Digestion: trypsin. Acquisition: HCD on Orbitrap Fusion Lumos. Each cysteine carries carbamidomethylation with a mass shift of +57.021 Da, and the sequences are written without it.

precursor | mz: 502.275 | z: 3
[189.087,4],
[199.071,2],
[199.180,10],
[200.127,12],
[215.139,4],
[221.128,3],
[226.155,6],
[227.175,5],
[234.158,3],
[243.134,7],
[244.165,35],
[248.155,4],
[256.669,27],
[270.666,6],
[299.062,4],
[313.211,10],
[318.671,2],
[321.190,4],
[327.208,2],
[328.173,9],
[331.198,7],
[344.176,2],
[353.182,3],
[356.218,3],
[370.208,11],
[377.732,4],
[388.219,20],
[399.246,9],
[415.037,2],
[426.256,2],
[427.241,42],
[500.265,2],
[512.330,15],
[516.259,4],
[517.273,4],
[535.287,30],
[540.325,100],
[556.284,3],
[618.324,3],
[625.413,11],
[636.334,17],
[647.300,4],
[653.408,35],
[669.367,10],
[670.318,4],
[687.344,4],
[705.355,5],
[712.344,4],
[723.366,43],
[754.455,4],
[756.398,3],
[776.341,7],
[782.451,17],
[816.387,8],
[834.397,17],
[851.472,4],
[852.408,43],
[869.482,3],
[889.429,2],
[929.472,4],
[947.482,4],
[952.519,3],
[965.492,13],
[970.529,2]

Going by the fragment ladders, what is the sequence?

Precursor record: m/z 502.275 | charge 3+ | neutral mass 1503.803 Da.

The y series is read from the C-terminus and starts from water plus a proton (19.018):
y2 244.165: +225.147 = a gap that could be K + P
y3 331.198: +87.033 = S
y4 388.219: +57.021 = G
y5 535.287: +147.068 = F
y6 636.334: +101.047 = T
y7 723.366: +87.032 = S
y8 852.408: +129.042 = E
y9 965.492: +113.084 = L/I
MH+ - last y ion: 539.32 = an unassigned stretch

The b series goes from the N-terminus, and its starting value is a proton (1.007):
b? 328.173: +327.166 = an unassigned stretch
b? 427.241: +99.068 = V
b? 540.325: +113.084 = L/I
b? 653.408: +113.083 = L/I
b? 782.451: +129.043 = E
b? 869.482: +87.031 = S
b? 970.529: +101.047 = T

Partial sequence: <327.166>VLLESTFGS<225.147>. Mass does not tell L from I, so L stands for either.

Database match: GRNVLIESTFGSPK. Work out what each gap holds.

Gap 327.166 -> GRN (327.166)
Gap 225.147 -> PK (225.148)
Total: 1503.805 Da calculated, 1503.803 Da from the precursor.

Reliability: 0.99
Labelled peaks: 244.165 [y2+], 331.198 [y3+], 388.219 [y4+], 535.287 [y5+], 636.334 [y6+], 318.671 [y6++], 723.366 [y7+], 852.408 [y8+], 965.492 [y9+], 328.173 [b3+], 427.241 [b4+], 540.325 [b5+], 270.666 [b5++], 653.408 [b6+], 327.208 [b6++], 782.451 [b7+], 869.482 [b8+], 970.529 [b9+], 226.155 [y2-H2O+], 370.208 [y4-H2O+], 517.273 [y5-H2O+], 618.324 [y6-H2O+], 705.355 [y7-H2O+], 353.182 [y7-H2O++], 834.397 [y8-H2O+], 947.482 [y9-H2O+], 851.472 [b8-H2O+], 952.519 [b9-H2O+], 399.246 [a4+], 512.330 [a5+], 625.413 [a6+], 754.455 [a7+], 189.087 [internal ST], 215.139 [internal IE-CO], 243.134 [internal IE]
Probable co-eluting peptide: ILEMPPM[Oxidation]R [z=2] - 227.175 [b2+], 356.218 [b3+], 516.259 [y4+], 647.300 [y5+], 776.341 [y6+], 889.429 [y7+]